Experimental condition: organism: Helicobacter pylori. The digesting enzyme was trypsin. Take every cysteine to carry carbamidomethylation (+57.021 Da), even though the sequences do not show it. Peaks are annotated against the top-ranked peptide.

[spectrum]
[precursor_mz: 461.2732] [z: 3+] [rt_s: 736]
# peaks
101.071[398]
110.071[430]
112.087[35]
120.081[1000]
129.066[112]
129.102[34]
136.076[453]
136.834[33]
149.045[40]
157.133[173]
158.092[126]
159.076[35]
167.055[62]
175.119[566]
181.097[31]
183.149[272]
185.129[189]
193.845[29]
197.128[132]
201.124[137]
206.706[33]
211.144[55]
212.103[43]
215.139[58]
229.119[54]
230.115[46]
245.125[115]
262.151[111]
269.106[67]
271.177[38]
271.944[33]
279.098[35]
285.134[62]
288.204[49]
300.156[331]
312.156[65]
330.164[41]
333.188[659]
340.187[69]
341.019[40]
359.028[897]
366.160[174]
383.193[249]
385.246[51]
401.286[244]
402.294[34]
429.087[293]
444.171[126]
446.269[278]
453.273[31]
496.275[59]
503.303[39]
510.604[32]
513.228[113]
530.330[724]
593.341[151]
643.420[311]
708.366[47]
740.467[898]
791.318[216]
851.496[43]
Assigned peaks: y1 +R at 175.12 | y2 +I at 288.20 | y3 +I at 401.29 | y4 +E at 530.33 | y5 +L at 643.42 | y6 +P at 740.47 | b2 +IA at 185.13 | b3 +D at 300.16 | y1-NH3 at 158.09 | y2-NH3 at 271.18 | y7-NH3 at 851.50 | b5-H2O at 496.28 | a2 at 157.13 | internal DLT-H2O at 312.16 | internal DLT at 330.16 | internal PLE at 340.19 | internal PLEI at 453.27 | imm(Q) at 101.07 | imm(R-NH3) at 112.09
Plausible peptides:
1. IADLTQPLEIIR (99%)
Mods: none
Elemental formula: C62H108N16O19
Theoretical neutral mass: 1380.7977 Da
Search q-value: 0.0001
Measured neutral mass: 1380.798 Da